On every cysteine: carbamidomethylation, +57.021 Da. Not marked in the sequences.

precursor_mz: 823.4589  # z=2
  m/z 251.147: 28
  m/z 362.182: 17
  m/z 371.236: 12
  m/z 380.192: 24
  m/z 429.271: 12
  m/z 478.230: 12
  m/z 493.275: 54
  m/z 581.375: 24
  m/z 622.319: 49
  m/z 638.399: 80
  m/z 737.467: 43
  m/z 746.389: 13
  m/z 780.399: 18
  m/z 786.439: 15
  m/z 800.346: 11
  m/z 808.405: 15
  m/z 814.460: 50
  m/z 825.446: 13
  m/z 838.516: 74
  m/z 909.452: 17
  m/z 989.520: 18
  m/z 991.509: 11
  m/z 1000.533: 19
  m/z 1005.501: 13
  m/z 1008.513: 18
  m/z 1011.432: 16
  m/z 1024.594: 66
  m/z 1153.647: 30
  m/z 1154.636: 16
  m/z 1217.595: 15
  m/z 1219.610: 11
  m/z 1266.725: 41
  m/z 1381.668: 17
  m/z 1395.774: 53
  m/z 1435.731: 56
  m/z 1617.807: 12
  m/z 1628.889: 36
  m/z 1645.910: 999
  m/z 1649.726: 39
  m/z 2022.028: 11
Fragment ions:
371.236: y3
581.375: y5
638.399: y6
737.467: y7
838.516: y8
1024.594: y9
1153.647: y10
1266.725: y11
1395.774: y12
251.147: b2
380.192: b3
493.275: b4
622.319: b5
808.405: b6
909.452: b7
1008.513: b8
362.182: b3-H2O
780.399: a6
814.460: precursor-H2O^2
1645.910: precursor
First choice: HLELEWTVGPIPVR - 99%
Chemical formula: C77H120N20O20
Theoretical neutral mass: 1644.8988 Da
Error: +2.7 ppm
Bond coverage: 9 of 13
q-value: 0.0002
From protein: Lysosomal alpha-mannosidase (Man2b1, O09159)
Neutral mass: 1644.903 Da
Order not fixed by the main ion series: H1-L2, P10-I11, P12-R14

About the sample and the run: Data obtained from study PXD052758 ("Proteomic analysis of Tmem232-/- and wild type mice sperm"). This sample is of Mus musculus origin. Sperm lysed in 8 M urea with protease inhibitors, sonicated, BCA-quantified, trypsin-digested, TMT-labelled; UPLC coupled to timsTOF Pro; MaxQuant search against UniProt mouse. Experimental condition: material: sperm from caudal epididymis; time: 8 weeks old; multiplexed genotypes: Tmem232 knockout and wild type. The protein sample was treated with trypsin for digestion. Instrument = timsTOF Pro. Fragments with a clear isotope pattern were recalculated as singly charged ions.